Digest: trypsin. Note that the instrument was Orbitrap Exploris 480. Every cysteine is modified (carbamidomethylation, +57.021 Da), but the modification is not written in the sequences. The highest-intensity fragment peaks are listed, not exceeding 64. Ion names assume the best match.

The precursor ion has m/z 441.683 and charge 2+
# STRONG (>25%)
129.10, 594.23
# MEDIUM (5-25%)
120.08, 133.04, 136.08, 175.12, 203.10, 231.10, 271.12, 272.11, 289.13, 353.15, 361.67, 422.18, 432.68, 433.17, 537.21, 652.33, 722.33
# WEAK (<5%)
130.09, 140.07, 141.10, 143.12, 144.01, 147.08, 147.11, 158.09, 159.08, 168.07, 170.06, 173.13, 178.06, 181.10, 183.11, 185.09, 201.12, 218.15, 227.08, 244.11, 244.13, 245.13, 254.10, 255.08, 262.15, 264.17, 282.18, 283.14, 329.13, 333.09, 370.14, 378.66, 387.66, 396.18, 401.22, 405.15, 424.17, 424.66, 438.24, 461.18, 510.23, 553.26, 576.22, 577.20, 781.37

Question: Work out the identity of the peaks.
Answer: {"175.12": "y1", "262.15": "y2", "422.18": "y3", "722.33": "y6", "361.67": "y6^2", "461.18": "b4", "158.09": "y1-NH3", "405.15": "y3-NH3", "353.15": "y6-NH3^2", "133.04": "a1", "432.68": "parent-H2O^2", "433.17": "parent-NH3^2"}

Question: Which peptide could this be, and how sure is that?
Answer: CSNVCSR, probability 0.90

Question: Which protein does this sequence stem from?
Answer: Si:ch211-191a24.4 (si:ch211-191a24.4, A0A8P4KKT0), residues 66 to 72.

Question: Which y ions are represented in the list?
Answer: y1, y2, y3 and y6.